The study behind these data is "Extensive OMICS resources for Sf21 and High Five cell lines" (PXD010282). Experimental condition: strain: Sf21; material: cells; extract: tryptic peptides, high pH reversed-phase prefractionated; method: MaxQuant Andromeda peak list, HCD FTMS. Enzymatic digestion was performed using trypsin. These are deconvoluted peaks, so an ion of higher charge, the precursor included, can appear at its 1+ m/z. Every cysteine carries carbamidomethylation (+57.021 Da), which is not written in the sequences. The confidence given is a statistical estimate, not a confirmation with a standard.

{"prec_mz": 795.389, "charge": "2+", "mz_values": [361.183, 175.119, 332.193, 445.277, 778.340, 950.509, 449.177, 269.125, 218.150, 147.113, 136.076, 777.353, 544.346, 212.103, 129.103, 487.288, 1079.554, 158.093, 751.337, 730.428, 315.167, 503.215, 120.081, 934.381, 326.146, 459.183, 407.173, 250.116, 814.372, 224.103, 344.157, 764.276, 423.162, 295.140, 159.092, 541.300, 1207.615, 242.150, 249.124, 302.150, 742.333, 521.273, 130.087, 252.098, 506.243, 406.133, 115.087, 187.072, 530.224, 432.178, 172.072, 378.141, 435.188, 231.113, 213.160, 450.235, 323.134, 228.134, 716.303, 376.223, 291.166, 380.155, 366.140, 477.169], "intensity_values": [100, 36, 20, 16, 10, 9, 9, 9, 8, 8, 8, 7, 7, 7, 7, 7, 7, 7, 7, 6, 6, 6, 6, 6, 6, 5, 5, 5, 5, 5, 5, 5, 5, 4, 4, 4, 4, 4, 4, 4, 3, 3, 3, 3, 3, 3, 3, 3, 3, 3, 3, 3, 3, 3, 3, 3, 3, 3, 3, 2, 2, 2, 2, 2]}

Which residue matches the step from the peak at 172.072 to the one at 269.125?
A residue mass of 97.053, that of proline (P), matches the observed gap of 97.053.

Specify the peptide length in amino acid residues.
A total of 15 residues.

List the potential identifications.
1. NGPNGAEGYWVINAK 0.99

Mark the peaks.
129.10 → y1-H2O
130.09 → y1-NH3
136.08 → imm. Y
147.11 → y1
159.09 → imm. W
172.07 → b2
218.15 → y2
252.10 → b3-NH3
269.13 → b3
315.17 → y3-NH3
326.15 → int GPNG
332.19 → y3
366.14 → b4-NH3
407.17 → int GYW
423.16 → b5-NH3
445.28 → y4
506.24 → int GYWV
544.35 → y5
730.43 → y6
950.51 → y8
1079.55 → y9
1207.62 → y11

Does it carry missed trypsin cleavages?
No site was missed.

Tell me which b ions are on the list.
b2 and b3.

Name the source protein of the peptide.
Sterol carrier protein 2 (SFRICE_014547, A0A2H1WL01, Spodoptera frugiperda), residues 447 to 461 (shared; other genes: 1).